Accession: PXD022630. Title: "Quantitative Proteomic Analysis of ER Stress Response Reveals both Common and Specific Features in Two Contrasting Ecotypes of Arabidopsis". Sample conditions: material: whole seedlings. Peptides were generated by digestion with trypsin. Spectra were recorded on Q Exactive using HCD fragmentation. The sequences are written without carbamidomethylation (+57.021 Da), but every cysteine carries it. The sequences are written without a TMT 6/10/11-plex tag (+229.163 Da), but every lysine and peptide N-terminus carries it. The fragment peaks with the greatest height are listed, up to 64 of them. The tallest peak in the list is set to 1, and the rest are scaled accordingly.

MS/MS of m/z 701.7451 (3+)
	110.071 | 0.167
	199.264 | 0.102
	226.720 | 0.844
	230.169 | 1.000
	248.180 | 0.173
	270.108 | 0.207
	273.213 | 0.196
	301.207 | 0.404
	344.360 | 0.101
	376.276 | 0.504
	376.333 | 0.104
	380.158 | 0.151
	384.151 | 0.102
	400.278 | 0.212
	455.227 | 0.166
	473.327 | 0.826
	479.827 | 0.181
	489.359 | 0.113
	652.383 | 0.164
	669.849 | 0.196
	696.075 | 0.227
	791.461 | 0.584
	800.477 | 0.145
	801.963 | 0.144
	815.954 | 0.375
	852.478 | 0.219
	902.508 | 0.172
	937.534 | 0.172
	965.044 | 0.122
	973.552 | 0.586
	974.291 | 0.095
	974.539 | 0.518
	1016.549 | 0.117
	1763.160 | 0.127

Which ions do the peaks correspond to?
y1 +K: 376.276
y2 +P: 473.327
y4^2 +QK: 479.827
y7^2 +SEE: 652.383
y11^2: 852.478
b1 +A: 301.207
b2 +V: 400.278
b6: 800.477
b8 +SE: 1016.549
b11^2 +EQK: 815.954
a1: 273.213
precursor-NH3^3: 696.075
tag ion: 230.169

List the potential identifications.
AVGTLESEEQKPK [0.99]

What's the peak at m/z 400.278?
The peak at m/z 400.278 belongs to b2, i.e. the first 2 residues (AV), charge 1+.

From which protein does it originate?
WRKY transcription factor 1 (WRKY1, Q9SI37), residues 469 to 481 (not unique: other genes encoding it, 3).

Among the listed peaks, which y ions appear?
y1, y2, y4, y7 and y11.

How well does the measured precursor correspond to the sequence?
The calculated m/z equals 701.7470; accordingly, the error equals -2.7 ppm.